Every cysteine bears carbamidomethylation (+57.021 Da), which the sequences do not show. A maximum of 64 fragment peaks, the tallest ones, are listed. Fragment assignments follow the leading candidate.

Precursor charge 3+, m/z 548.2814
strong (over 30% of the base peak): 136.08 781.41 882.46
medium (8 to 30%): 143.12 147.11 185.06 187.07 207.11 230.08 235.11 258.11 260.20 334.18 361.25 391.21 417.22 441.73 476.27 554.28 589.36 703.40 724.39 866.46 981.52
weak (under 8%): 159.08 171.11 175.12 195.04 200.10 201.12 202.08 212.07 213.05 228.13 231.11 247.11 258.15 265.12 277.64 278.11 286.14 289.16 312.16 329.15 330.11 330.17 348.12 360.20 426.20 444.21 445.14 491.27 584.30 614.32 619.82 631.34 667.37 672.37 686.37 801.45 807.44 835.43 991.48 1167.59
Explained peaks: imm(Y) (136.08) | a2 (143.12) | int(TG) (159.08) | b2 (171.11) | y1 (175.12) | int(GE) (187.07) | int(AAG) (200.10) | int(VT) (201.12) | int(YA-CO) (207.11) | int(GGI) (228.13) | int(YA) (235.11) | int(AGE) (258.11) | int(VTG) (258.15) | y5^2 (277.64) | int(GEV) (286.14) | int(EVT-H2O) (312.16) | int(AAGE) (329.15) | int(EVT) (330.17) | b3 (334.18) | y3 (360.20) | y8^2 (391.21) | y4 (417.22) | y9^2 (441.73) | y10^2 (491.27) | y5 (554.28) | y12^2 (584.30) | y13^2 (619.82) | y6 (667.37) | y7 (724.39) | y8 (781.41) | y9 (882.46) | y10 (981.52) | y12 (1167.59)
Best match: GLYAAGEVTGGIHGANR
Match confidence: confident
Lower-ranked matches: none
PTMs: none; Formula: C70H111N23O23; Calculated monoisotopic mass: 1641.8223 Da; Precursor mass error: +0.0 ppm; Share of listed intensity explained: 64%; Bonds covered: 13 of 16; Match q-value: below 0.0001; Protein's organism: Fusobacterium nucleatum; Order taken from the database: G1-L2, G6-E7, A15-N16

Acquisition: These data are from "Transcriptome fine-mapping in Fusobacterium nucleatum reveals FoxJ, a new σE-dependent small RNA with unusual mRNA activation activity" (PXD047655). The sample derives from Fusobacterium nucleatum subsp. nucleatum ATCC 23726. Digestion: trypsin. Instrument used: Orbitrap Fusion. Fragmentation used: HCD.